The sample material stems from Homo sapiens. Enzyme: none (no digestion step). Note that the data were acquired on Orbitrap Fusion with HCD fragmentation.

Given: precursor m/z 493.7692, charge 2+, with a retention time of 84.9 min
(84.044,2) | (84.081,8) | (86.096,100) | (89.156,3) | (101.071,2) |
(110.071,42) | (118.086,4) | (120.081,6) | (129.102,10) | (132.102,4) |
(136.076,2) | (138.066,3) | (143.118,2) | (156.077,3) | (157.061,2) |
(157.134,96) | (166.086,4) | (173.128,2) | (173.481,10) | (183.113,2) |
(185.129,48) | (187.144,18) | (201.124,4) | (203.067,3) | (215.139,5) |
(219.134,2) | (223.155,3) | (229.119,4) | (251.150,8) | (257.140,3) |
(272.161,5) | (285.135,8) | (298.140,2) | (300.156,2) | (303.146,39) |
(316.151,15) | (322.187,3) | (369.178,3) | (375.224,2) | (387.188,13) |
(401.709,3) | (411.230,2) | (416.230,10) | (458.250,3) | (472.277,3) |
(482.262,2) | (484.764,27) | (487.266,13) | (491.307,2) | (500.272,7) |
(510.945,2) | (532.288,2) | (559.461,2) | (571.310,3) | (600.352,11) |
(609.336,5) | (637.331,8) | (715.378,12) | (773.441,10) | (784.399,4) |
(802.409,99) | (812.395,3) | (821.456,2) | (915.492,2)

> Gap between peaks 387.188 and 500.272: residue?
Peak-to-peak difference 113.084; matches leucine or isoleucine (L/I), residue mass 113.084.

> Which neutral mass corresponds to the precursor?
That works out to 985.524 Da: (m/z − 1.00728) × 2.

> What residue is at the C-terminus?
It is phenylalanine (F).

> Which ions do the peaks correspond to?
86.096,immonium L/I
110.071,immonium H
120.081,immonium F
157.134,a2
166.086,y1
173.128,internal LS-CO
183.113,internal LS-H2O
185.129,b2
201.124,internal LS
203.067,internal SD
223.155,internal LH-CO
229.119,internal DL
251.150,internal LH
272.161,b3
285.135,y2-H2O
298.140,internal LSD-H2O
300.156,internal DLA
303.146,y2
316.151,internal LSD
322.187,internal ALH
369.178,b4-H2O
387.188,b4
401.709,y7(2+)
411.230,b8(2+)
416.230,y3
458.250,y8(2+)
472.277,a5
482.262,b5-H2O
484.764,precursor-H2O(2+)
487.266,y4
500.272,b5
571.310,b6
600.352,y5
715.378,y6
784.399,y7-H2O
802.409,y7
821.456,b8
915.492,y8

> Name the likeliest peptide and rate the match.
ALSDLALHF
Assignment confidence: firm

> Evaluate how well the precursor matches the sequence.
Calculated m/z 493.7689 implies an error of +0.6 ppm.